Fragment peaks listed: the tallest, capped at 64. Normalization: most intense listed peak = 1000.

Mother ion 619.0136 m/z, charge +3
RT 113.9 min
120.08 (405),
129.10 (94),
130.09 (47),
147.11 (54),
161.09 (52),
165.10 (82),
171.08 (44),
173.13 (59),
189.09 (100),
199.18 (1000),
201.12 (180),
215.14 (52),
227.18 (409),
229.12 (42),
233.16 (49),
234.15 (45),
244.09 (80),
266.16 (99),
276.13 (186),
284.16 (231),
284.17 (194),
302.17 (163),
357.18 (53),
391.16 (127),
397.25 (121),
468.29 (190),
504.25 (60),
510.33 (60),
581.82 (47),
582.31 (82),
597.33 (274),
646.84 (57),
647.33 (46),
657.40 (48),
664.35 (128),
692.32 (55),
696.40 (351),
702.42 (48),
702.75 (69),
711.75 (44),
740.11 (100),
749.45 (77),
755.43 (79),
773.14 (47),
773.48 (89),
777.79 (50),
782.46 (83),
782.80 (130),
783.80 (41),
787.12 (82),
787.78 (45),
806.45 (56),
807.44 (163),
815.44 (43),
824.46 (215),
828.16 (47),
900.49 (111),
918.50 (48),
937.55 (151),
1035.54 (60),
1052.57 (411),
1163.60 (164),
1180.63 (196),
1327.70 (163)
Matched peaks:
m/z 120.08: imm(F)
m/z 129.10: y1-H2O
m/z 130.09: y1-NH3
m/z 147.11: y1
m/z 161.09: internal TS-CO
m/z 171.08: internal TS-H2O
m/z 173.13: internal SL-CO
m/z 189.09: internal TS
m/z 199.18: a2
m/z 201.12: internal SL
m/z 215.14: internal LT
m/z 227.18: b2
m/z 229.12: internal DL
m/z 244.09: internal QD
m/z 266.16: y2-H2O
m/z 276.13: internal FQ
m/z 284.16: internal LTS-H2O
m/z 284.17: y2
m/z 302.17: internal LTS
m/z 357.18: internal QDL
m/z 391.16: internal FQD
m/z 397.25: y3
m/z 468.29: y4
m/z 504.25: internal LFQD
m/z 510.33: b5-H2O
m/z 581.82: y10-H2O^2+
m/z 582.31: y10-NH3^2+
m/z 597.33: y5
m/z 657.40: b6-H2O
m/z 664.35: y11^2+
m/z 696.40: y6
m/z 806.45: y7-H2O
m/z 807.44: y7-NH3
m/z 824.46: y7
m/z 900.49: b8-H2O
m/z 918.50: b8
m/z 937.55: y8
m/z 1035.54: y9-NH3
m/z 1052.57: y9
m/z 1163.60: y10-NH3
m/z 1180.63: y10
m/z 1327.70: y11
Peptide matches:
1. LLTSLFQDLQVEALHK [0.99]
PTMs: none | Elemental formula: C85H139N21O25 | Calculated monoisotopic mass: 1854.0251 Da | Residues the ladder does not order: T3-L5

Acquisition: Protease used: trypsin. Instrument used: Orbitrap Exploris 480. Fragmentation used: HCD.